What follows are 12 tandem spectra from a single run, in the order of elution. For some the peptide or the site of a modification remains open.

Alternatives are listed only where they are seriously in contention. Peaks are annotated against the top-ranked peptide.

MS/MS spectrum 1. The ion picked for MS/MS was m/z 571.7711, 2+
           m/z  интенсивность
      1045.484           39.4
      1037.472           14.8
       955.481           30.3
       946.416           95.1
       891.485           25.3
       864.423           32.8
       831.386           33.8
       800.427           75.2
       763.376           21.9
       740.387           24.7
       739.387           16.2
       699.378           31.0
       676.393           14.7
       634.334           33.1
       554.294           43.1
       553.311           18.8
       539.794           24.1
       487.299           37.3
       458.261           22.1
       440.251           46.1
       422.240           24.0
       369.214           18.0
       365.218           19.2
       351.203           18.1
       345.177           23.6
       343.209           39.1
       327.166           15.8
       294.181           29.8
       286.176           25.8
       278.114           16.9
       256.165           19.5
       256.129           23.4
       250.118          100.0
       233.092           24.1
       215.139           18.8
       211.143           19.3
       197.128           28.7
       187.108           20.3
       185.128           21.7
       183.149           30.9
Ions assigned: 294.181 = y2 | 365.218 = y3 | 831.386 = y7 | 946.416 = y8 | 1045.484 = y9 | 197.128 = b2
Assignment: PVDSSEYAFK
Posterior probability: 99%
Modified residues: none; Precursor error: -1.3 ppm; Cleavages seen: 5 of 9; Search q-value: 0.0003; Protein match: Elongation factor G (fusA-2, Q8KG26); Specificity: one end was not made by the enzyme; Order taken from the database: S4-Y7, F9-K10

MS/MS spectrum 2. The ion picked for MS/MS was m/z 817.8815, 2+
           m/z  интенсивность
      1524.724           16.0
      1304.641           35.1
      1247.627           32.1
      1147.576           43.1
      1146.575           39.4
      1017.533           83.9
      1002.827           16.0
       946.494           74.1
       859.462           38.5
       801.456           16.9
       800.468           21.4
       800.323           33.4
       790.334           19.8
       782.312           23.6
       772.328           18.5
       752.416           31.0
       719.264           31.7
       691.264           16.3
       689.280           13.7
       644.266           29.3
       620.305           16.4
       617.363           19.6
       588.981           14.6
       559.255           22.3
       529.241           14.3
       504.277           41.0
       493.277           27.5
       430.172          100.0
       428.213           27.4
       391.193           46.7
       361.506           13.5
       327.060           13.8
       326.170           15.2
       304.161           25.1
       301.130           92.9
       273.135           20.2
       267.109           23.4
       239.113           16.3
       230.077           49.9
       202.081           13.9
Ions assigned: 304.161 = y2 | 391.193 = y3 | 504.277 = y4 | 617.363 = y5 | 859.462 = y7 | 946.494 = y8 | 1017.533 = y9 | 1146.575 = y10 | 1247.627 = y11 | 1304.641 = y12 | 230.077 = b2 | 689.280 = b7 | 202.081 = a2 | 1147.576 = y10 13C
Assignment: DNTGTEASNQILSER
Posterior probability: 99%
Modified residues: none; Precursor error: -3.6 ppm; Cleavages seen: 11 of 14; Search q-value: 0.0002; Protein match: OmpA family protein (CT1353, Q8KCR0); Specificity: one end was not made by the enzyme; Order taken from the database: D1-N2, N9-Q10, E14-R15

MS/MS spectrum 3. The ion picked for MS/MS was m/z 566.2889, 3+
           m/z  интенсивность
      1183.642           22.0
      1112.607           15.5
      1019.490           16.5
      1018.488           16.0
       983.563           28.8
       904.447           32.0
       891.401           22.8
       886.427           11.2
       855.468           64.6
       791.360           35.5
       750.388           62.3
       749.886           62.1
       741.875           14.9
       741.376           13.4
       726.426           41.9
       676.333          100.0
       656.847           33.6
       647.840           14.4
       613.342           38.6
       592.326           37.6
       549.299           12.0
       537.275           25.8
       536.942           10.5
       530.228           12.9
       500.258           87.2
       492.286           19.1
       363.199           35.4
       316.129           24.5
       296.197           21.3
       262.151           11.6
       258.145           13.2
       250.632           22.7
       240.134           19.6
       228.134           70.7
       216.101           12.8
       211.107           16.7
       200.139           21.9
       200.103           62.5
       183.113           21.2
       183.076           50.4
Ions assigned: 613.342 = y5
Assignment: M[Oxidation]N[Deamidated]QPSGNKLPHVTTR
Posterior probability: 10%
Alternatives: M[Oxidation]NQPSGNKLPHVTTR picked at isotope +1 - 10%; M[Oxidation]NQPSGN[Deamidated]KLPHVTTR - 5%; something unlisted - 75%

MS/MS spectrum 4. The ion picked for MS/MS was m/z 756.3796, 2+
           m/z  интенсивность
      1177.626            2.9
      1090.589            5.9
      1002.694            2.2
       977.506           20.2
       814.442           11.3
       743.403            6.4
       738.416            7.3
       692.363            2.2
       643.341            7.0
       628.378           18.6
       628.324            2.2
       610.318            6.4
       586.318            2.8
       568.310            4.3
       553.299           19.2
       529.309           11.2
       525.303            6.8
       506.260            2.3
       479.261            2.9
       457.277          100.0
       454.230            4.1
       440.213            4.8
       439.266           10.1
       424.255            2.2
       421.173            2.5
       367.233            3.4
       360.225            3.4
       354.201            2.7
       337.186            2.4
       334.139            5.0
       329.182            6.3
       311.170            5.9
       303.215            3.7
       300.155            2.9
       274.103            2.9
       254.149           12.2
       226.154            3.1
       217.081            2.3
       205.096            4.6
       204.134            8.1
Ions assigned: 303.215 = y2 | 529.309 = y4 | 628.378 = y5 | 743.403 = y6 | 814.442 = y7 | 977.506 = y8 | 1090.589 = y9 | 1177.626 = y10 | 205.096 = b2 | 334.139 = b3 | 421.173 = b4 | 274.103 = internal GES
Assignment: FGESLYADVPEKR picked at isotope +1
Posterior probability: 99%
Modified residues: none; Cleavages seen: 9 of 12; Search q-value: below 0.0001; Protein match: LPS-assembly protein LptD central domain-containing protein (CT0523, Q8KF09); Order taken from the database: F1-G2, P10-E11, K12-R13

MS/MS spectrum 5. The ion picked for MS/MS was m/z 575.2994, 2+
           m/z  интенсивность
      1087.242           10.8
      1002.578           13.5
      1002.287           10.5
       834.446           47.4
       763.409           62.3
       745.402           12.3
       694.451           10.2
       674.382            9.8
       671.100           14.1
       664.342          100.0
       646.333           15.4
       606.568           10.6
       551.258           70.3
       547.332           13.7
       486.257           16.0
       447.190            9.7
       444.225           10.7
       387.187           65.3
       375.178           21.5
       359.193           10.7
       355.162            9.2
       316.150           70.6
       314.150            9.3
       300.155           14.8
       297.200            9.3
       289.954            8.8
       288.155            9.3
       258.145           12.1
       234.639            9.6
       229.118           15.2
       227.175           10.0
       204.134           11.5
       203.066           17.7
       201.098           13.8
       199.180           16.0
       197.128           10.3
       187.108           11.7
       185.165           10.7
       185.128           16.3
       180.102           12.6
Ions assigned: 551.258 = y4 | 664.342 = y5 | 763.409 = y6 | 834.446 = y7 | 203.066 = b2 | 316.150 = b3 | 387.187 = b4 | 486.257 = b5 | 375.178 = y2-H2O | 646.333 = y5-H2O | 745.402 = y6-H2O | 288.155 = a3 | 359.193 = a4 | 185.128 = internal LA | 229.118 = internal DL | 300.155 = internal DLA
Assignment: SDLAVIGTW[Dioxidation]R
Posterior probability: 85%
Alternatives: something unlisted - 15%
Modified residues: dioxidation on W9; Precursor error: +1.4 ppm; Cleavages seen: 5 of 9; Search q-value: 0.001; Protein match: Sulfite reductase, dissimilatory-type, alpha subunit (dsrA-1, Q8K5E9); Order taken from the database: S1-D2, G7-R10

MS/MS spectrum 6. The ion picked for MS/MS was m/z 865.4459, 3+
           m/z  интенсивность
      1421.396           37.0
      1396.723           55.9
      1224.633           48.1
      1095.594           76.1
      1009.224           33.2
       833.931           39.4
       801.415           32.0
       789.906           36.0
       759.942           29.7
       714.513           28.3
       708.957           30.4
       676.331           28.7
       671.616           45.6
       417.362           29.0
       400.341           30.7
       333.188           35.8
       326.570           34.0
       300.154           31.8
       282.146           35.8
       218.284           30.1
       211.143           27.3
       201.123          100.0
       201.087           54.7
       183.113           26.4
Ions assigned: 333.188 = y3 | 1095.594 = y10 | 1224.633 = y11 | 1396.723 = y13 | 833.931 = y16++ | 300.154 = b3 | 789.906 = y15-NH3++ | 282.146 = b3-H2O | 201.123 = a2 | 201.087 = internal AE
Assignment: EVAELGQSIAQATAEHEQAVVVSAR picked at isotope +1
Posterior probability: 90%
Modified residues: none; Cleavages seen: 6 of 24; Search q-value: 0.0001; Protein match: Chromosome partition protein Smc (smc, Q8KBS6); Order taken from the database: E1-A3, E4-I9, A10-A12, T13-A14, H16-V22, S23-R25

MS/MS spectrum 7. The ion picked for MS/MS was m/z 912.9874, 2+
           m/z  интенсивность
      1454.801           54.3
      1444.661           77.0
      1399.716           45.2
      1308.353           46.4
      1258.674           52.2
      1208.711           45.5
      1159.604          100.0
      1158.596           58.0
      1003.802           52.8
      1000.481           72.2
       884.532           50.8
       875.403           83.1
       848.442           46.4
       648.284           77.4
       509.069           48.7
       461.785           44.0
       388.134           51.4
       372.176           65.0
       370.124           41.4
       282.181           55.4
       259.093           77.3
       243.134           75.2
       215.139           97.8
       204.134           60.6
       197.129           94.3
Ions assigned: 204.134 = y2 | 648.284 = y6 | 875.403 = y8 | 1158.596 = y11 | 243.134 = b2 | 372.176 = b3 | 215.139 = a2 | 370.124 = internal EEE-H2O | 388.134 = internal EEE
Assignment: IEQ[Deamidated]PVVGLLNIGEEEGK
Posterior probability: 30%
Alternatives: IEQPVVGLLN[Deamidated]IGEEEGK - 10%; something unlisted - 60%

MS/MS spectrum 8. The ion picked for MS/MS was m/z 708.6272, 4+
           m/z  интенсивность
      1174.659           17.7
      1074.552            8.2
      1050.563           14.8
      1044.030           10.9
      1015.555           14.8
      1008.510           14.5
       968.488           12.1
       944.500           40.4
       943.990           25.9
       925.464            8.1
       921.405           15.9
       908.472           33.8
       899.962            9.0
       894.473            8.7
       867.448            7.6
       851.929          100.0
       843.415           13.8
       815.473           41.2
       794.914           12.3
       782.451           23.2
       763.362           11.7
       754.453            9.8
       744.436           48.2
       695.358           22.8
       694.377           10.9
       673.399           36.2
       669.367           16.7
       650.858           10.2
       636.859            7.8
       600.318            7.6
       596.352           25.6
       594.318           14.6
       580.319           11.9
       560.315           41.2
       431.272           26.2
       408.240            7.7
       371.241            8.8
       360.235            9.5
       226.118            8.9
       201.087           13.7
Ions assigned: 360.235 = y3 | 431.272 = y4 | 560.315 = y5 | 673.399 = y6 | 744.436 = y7 | 815.473 = y8 | 408.240 = y8++ | 1015.555 = y10 | 669.367 = b6 | 782.451 = b7 | 1050.563 = b10 | 594.318 = b11++ | 650.858 = b12++ | 694.377 = b13++ | 851.929 = b16++ | 908.472 = b17++ | 943.990 = b18++ | 1008.510 = b19++ | 1044.030 = b20++ | 899.962 = b17-NH3++ | 754.453 = a7 | 201.087 = internal AE | 944.500 = b18++ 13C
Assignment: ARDLVNLPGNHLSAEDLAEAAIEAGKR picked at isotope +1
Posterior probability: 99%
Modified residues: none; Cleavages seen: 15 of 26; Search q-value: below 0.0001; Protein match: Probable cytosol aminopeptidase (pepA, Q8KD74); Order taken from the database: A1-N6, P8-N10, A14-D16, G25-R27

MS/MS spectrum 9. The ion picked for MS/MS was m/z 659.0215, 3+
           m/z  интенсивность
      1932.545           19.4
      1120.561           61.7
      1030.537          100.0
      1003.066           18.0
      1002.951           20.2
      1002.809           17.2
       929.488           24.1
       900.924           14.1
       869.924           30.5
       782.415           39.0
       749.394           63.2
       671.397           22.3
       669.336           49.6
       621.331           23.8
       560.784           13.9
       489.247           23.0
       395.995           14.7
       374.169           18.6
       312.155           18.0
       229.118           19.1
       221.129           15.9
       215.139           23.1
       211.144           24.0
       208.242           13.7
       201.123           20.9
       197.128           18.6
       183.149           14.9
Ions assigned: 669.336 = y4 | 782.415 = y5 | 929.488 = y6 | 1030.537 = y7 | 621.331 = b5 | 749.394 = b6 | 489.247 = y3-NH3 | 197.128 = internal PV | 201.123 = internal VT
Assignment: ILHEQQPVTFLYW[Dioxidation]IR
Posterior probability: 40%
Alternatives: something unlisted - 60%

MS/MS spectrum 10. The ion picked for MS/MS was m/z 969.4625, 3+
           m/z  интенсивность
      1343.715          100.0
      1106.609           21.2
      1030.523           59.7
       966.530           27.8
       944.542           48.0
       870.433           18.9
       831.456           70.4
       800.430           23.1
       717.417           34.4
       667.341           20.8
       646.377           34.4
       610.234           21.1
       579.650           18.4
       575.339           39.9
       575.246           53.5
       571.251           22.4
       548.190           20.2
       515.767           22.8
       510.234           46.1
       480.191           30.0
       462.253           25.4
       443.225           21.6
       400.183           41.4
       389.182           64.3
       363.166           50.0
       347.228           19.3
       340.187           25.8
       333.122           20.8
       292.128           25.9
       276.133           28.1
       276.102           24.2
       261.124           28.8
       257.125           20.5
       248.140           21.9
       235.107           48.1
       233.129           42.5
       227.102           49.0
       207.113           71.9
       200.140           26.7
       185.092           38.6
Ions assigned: 347.228 = y3 | 462.253 = y4 | 575.339 = y5 | 646.377 = y6 | 717.417 = y7 | 831.456 = y8 | 944.542 = y9 | 1343.715 = y13 | 235.107 = b2 | 363.166 = b3 | 510.234 = b4 | 207.113 = a2 | 185.092 = internal PS | 233.129 = internal PY-CO | 248.140 = internal FQ-CO | 257.125 = internal NAA | 261.124 = internal PY | 276.102 = internal M[Oxidation]Q | 276.133 = internal FQ | 292.128 = internal YQ | 333.122 = internal GM[Oxidation]Q | 389.182 = internal QPY | 400.183 = internal PSSQ | 443.225 = internal SQIN | 480.191 = internal FGM[Oxidation]Q | 575.246 = internal PYQAD
Assignment: SFQFFGM[Oxidation]QPYQADPSSQINAALDSIK
Posterior probability: 90%
Modified residues: oxidation on M7; Precursor error: +2.2 ppm; Cleavages seen: 11 of 25; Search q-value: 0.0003; Protein match: 3-deoxy-D-manno-octulosonate 8-phosphate phosphatase (CT0087, Q8KG81); Specificity: one end was not made by the enzyme; Order taken from the database: S1-F2, F5-D13, P14-Q17, S24-K26

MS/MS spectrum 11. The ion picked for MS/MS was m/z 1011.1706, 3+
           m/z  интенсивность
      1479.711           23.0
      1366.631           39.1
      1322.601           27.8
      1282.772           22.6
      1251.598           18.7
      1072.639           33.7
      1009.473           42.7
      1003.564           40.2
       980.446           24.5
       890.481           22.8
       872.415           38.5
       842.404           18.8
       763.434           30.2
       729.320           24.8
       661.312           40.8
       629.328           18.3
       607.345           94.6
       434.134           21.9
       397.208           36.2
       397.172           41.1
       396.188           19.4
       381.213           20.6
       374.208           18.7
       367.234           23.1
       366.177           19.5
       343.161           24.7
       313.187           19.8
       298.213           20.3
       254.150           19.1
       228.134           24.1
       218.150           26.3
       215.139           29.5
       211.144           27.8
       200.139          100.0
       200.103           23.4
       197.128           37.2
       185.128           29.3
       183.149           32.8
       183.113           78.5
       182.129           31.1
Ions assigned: 218.150 = y2 | 381.213 = y3 | 629.328 = y5 | 872.415 = y7 | 1009.473 = y8 | 1251.598 = y10 | 1366.631 = y11 | 1479.711 = y12 | 228.134 = b2 | 396.188 = b4-H2O | 397.172 = b4-NH3 | 729.320 = b7-H2O | 842.404 = b8-H2O | 980.446 = b9-NH3 | 1322.601 = b12-NH3 | 661.312 = b12-H2O++ | 200.139 = a2 | 343.161 = internal VNE | 366.177 = internal DLH
Assignment: QVADAFDLHVNEVLIDELHNETFYAK picked at isotope +1
Posterior probability: 90%
Modified residues: none; Cleavages seen: 9 of 25; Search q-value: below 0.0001; Protein match: BFN domain-containing protein (CT0265, Q8KFQ7); Order taken from the database: Q1-V2, A3-L14, E17-L18, N20-E21, T22-F23, A25-K26

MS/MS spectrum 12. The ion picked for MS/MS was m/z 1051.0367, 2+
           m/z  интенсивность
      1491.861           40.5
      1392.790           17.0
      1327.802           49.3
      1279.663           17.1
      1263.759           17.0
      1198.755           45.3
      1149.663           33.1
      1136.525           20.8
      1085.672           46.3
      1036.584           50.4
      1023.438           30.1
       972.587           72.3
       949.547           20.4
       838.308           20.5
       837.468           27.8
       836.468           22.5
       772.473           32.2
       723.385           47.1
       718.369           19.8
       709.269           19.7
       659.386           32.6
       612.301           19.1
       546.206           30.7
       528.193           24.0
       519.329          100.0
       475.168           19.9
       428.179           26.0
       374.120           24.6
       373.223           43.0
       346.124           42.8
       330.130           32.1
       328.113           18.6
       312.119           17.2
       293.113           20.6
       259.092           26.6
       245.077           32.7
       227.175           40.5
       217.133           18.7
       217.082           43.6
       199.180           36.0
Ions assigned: 519.329 = y4 | 723.385 = y6 | 836.468 = y7 | 949.547 = y8 | 1036.584 = y9 | 1149.663 = y10 | 217.082 = b2 | 346.124 = b3 | 475.168 = b4 | 546.206 = b5 | 709.269 = b6 | 838.308 = b7 | 659.386 = y6-CH4SO | 772.473 = y7-CH4SO | 972.587 = y9-CH4SO | 1085.672 = y10-CH4SO | 1198.755 = y11-CH4SO | 1327.802 = y12-CH4SO | 328.113 = b3-H2O | 528.193 = b5-H2O | 312.119 = internal EEA-H2O | 330.130 = internal EEA | 373.223 = internal PFK | 374.120 = internal DEE | 837.468 = y7 13C
Assignment: TDEEAYELLSLLGM[Oxidation]PFKK picked at isotope +1
Posterior probability: 99%
Modified residues: oxidation on M14; Cleavages seen: 12 of 17; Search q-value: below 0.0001; Protein match: Large ribosomal subunit protein uL5 (rplE, Q8KAI4); Order taken from the database: T1-D2, G13-M14, P15-K18

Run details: The sample analysed here came from Chlorobaculum tepidum TLS. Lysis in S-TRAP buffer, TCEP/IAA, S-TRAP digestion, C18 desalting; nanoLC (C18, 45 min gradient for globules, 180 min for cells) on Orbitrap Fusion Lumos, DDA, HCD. Conditions of this sample: material: whole cell lysate; time: 40 hours post incubation. Digestion was done with trypsin. Peptide fragmentation: HCD.